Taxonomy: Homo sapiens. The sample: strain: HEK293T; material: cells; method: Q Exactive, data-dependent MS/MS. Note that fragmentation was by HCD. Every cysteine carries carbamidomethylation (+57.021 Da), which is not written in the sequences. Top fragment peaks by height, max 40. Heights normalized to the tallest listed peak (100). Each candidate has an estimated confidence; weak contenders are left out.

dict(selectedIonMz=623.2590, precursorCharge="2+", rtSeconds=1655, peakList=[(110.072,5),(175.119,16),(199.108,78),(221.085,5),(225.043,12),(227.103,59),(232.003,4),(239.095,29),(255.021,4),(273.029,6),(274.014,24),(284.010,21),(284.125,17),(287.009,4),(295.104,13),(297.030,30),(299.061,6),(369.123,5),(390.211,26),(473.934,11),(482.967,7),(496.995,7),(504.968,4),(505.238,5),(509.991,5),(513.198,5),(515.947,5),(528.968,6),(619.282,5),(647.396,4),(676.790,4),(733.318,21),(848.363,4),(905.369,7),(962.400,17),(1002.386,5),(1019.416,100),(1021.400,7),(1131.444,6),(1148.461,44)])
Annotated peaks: y1 = 175.119, y3 = 390.211, y4 = 505.238, y5 = 619.282, y6 = 733.318, y8 = 905.369, y9 = 962.400, y10 = 1019.416, y11 = 1148.461, b2 = 227.103, b3 = 284.125, b6 = 513.198, y10-17 = 1002.386, a2 = 199.108
Hits:
#1 PEGGGDNNDSQR, probability 0.99
Formula: C46H72N18O23
Calculated mass: 1244.5018 Da
Mass error: +1.3 ppm
Matched intensity: 63%
Taxon: Homo sapiens
Observed mass: 1244.503 Da
Residues the ladder does not order: G5-D6, S10-Q11